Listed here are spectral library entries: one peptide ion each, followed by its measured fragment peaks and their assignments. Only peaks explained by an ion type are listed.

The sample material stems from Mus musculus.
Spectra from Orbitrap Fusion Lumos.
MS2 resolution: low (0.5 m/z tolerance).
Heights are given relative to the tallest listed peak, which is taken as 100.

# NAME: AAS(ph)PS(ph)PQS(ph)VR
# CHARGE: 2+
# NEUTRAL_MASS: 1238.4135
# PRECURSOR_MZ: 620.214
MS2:
(175.08 26) y1;
(212.16 26) b3-H3PO4;
(274.15 28) y2;
(310.06 32) b3;
(333.78 32) y5++;
(343.24 40) y3-H3PO4;
(441.17 19) y3;
(476.25 15) b5-H3PO4;
(568.21 100) y5-H3PO4;
(571.24 22) precursor-H3PO4++;
(666.32 45) y5;
(832.27 15) y7-H3PO4
$$$$
ID confidence: firm, 99%

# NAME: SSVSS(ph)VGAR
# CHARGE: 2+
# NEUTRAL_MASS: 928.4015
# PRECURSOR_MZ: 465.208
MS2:
(147.11 30) a2;
(157.05 13) b2-H2O or y1-H2O;
(175.02 58) b2 or y1;
(256.05 12) b3-H2O;
(303.14 26) y3;
(402.18 21) y4;
(471.21 20) y5-H3PO4;
(528.28 35) b5;
(558.23 100) y6-H3PO4;
(559.33 26) y6-H3PO4 iso1;
(569.31 18) y5;
(639.24 17) y6-NH3;
(657.21 22) b8-H3PO4 or y7-H3PO4;
(666.17 16) b7-H2O
$$$$
ID confidence: good, 90%
Not ruled out: SSVS(ph)SVGAR (speculative, 5%)